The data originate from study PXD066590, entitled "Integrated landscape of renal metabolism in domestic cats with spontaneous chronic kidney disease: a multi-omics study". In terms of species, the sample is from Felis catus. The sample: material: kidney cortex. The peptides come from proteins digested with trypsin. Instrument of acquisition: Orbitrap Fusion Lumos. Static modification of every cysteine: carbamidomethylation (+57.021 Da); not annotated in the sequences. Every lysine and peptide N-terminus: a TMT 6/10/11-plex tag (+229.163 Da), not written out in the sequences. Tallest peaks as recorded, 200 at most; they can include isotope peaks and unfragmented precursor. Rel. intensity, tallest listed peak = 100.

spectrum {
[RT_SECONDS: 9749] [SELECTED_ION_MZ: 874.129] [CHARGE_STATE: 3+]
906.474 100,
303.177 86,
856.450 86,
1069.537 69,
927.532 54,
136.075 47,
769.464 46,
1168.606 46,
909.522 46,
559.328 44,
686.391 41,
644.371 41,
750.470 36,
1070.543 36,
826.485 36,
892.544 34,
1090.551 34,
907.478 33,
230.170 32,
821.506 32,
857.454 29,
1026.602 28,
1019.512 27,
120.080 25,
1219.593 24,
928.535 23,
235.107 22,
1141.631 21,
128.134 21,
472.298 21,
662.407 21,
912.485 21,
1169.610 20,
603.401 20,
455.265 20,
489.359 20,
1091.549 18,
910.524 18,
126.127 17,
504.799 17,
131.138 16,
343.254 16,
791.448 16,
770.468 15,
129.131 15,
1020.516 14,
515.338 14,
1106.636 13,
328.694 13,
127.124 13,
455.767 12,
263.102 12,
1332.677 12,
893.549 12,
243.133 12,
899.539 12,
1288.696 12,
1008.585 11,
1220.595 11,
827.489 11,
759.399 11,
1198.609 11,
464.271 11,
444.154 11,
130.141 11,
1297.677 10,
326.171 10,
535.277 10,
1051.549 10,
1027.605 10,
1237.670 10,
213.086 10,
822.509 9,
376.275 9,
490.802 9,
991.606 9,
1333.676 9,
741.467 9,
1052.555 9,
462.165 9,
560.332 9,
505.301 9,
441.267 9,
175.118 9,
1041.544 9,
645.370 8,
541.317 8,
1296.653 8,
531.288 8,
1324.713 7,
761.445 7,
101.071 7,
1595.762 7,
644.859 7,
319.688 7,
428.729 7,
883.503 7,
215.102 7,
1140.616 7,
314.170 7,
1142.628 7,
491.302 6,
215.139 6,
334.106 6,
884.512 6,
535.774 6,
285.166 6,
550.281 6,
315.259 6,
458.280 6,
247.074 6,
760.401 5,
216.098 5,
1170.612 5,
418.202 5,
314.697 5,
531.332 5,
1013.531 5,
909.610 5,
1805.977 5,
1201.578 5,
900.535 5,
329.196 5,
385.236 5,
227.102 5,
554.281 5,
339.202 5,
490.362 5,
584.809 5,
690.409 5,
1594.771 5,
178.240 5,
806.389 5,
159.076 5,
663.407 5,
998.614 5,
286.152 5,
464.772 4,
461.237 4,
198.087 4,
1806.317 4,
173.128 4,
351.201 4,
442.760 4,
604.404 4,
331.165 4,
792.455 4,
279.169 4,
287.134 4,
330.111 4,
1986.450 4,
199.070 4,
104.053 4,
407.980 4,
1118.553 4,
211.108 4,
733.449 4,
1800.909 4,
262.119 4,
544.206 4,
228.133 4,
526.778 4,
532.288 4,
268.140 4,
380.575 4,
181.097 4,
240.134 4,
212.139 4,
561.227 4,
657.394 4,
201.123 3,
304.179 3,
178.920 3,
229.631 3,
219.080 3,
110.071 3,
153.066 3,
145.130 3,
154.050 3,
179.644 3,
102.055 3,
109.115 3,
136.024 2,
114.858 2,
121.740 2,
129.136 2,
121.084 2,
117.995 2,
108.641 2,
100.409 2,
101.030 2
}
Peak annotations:
303.177 → y2
856.450 → y7
927.532 → b7
136.075 → immonium Y
769.464 → b5
909.522 → b7-H2O
559.328 → b3
644.371 → y5
826.485 → b6
1090.551 → y9
230.170 → tag ion
857.454 → y7 iso1
1026.602 → b8
1019.512 → y8
120.080 → immonium F
1219.593 → y10
928.535 → b7 iso1
235.107 → int. AY
1141.631 → b9
128.134 → reporter ion
472.298 → b2
1091.549 → y9 iso1
910.524 → b7-H2O iso1
126.127 → reporter ion
131.138 → reporter ion
343.254 → b1
770.468 → b5 iso1
129.131 → reporter ion
1020.516 → y8 iso1
127.124 → reporter ion
263.102 → int. DF
1332.677 → y11
243.133 → int. LE
899.539 → a7
1288.696 → b10
1008.585 → b8-H2O
1220.595 → y10 iso1
827.489 → b6 iso1
759.399 → y6
130.141 → reporter ion
326.171 → int. PDI
1027.605 → b8 iso1
213.086 → int. PD
1333.676 → y11 iso1
741.467 → a5
560.332 → b3 iso1
175.118 → y1
645.370 → y5 iso1
541.317 → b3-H2O
531.288 → y4
101.071 → immonium Q
1595.762 → y13 iso1
428.729 → y7++
215.102 → int. VD
314.170 → int. LEA
1142.628 → b9 iso1
215.139 → int. LE-CO
285.166 → y2-H2O
315.259 → a1
760.401 → y6 iso1
418.202 → y3
531.332 → a3
1201.578 → y10-H2O
900.535 → a7 iso1
554.281 → int. PDILD
1594.771 → y13
159.076 → int. GT
286.152 → y2-NH3
461.237 → int. FLEA
173.128 → int. TV-CO
532.288 → y4 iso1
201.123 → int. TV
304.179 → y2 iso1
102.055 → immonium E
129.136 → reporter ion
121.084 → immonium F iso1
Ranked matches: {"LESPLGTVDFLEAYPDILDQR": "near certain, 99%"}
Modified residues: only the fixed ones
Formula: C116[13C]4H187N26[15N]O38
Monoisotopic mass: 2619.3635 Da
Cleavages seen: 19 of 20
Protein match: Acyl-coenzyme A oxidase (ACOX3, A0ABI7Z2U2)
Position in protein: 479-499
Neutral mass: 2619.365 Da
Stretches of unproven order: P4-L5